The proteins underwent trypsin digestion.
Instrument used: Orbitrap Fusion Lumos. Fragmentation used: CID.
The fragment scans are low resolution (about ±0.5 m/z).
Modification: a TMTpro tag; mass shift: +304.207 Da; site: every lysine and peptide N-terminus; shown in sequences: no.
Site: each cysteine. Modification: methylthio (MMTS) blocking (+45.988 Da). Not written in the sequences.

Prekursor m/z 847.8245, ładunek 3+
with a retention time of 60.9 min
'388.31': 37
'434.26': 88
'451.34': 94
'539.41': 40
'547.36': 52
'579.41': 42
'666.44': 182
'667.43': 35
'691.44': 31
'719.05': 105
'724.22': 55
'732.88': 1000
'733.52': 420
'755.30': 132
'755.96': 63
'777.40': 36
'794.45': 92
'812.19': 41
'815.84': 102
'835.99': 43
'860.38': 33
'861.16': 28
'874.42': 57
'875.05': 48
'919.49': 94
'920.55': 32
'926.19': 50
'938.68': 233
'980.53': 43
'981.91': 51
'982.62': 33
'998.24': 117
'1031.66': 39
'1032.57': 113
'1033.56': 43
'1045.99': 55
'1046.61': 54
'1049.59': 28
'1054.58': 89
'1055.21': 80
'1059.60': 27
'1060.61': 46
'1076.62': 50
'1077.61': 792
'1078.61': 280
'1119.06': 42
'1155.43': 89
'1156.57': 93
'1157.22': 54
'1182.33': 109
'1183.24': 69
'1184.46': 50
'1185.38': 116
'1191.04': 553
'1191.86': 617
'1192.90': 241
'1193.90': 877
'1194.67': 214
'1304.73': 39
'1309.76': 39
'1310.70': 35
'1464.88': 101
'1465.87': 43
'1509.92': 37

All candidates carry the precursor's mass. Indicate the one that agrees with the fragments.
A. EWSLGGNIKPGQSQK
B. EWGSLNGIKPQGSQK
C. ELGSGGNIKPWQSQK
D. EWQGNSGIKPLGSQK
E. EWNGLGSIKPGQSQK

Which one? C, ELGSGGNIKPWQSQK.

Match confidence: 99%
Peak identities: 451.34 is y1, 579.41 is y2, 666.44 is y3, 794.45 is y4, 980.53 is y5, 1077.61 is y6, 539.41 is y6²⁺, 1509.92 is y7, 755.30 is y7²⁺, 812.19 is y8²⁺, 926.19 is y11²⁺, 998.24 is y13²⁺, 1054.58 is y14²⁺, 434.26 is b1, 547.36 is b2, 691.44 is b4, 919.49 is b7, 1032.57 is b8, 1464.88 is b9, 732.88 is b9²⁺, 874.42 is b11²⁺, 938.68 is b12²⁺, 1059.60 is y6-H2O, 1060.61 is y6-NH3, 667.43 is y3 13C, 920.55 is b7 13C, 1033.56 is b8 13C, 1078.61 is y6 13C, 1465.87 is b9 13C